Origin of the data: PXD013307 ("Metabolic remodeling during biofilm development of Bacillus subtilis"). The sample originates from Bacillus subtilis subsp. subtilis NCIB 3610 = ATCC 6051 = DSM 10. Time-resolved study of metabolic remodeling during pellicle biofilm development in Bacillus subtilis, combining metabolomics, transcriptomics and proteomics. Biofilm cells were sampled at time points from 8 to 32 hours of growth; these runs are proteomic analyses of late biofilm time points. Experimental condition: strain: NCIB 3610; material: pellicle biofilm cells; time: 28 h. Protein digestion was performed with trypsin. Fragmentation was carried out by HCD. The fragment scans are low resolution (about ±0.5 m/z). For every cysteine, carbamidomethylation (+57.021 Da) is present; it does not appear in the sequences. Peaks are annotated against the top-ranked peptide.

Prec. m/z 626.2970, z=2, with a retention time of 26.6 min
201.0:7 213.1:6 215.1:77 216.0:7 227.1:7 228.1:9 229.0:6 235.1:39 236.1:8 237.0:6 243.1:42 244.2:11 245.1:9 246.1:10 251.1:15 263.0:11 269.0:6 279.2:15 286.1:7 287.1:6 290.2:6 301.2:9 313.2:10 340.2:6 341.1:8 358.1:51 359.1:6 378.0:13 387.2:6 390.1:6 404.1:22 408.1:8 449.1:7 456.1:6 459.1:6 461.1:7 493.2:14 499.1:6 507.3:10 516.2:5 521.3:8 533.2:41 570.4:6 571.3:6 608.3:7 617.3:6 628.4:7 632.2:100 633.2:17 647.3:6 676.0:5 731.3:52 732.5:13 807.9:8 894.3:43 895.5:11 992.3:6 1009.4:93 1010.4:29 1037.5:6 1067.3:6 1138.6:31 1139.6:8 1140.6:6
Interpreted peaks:
632.2	y5
1009.4	y8
215.1	a2
731.3	y6
358.1	b3
894.3	y7
243.1	b2
533.2	y4
1138.6	y9
1010.4	y8 M+1
404.1	y3
633.2	y5 M+1
493.2	a4
732.5	y6 M+1
521.3	b4
1139.6	y9 M+1
341.1	b3-NH3
387.2	y3-NH3
340.2	b3-H2O
290.2	y2
359.1	b3 M+1
992.3	y8-NH3
617.3	precursor-H2O++
516.2	y4-NH3
Top hit: IEDYVVENDR (0.99)
Modified residues: none
Molecular formula: C53H82N14O21
Calculated monoisotopic mass: 1250.5779 Da
Matched intensity: 67%
From protein: 2,3,4,5-tetrahydropyridine-2,6-dicarboxylate N-acetyltransferase (dapH, O34981)
Residues: 68-77
Protein's organism: Bacillus subtilis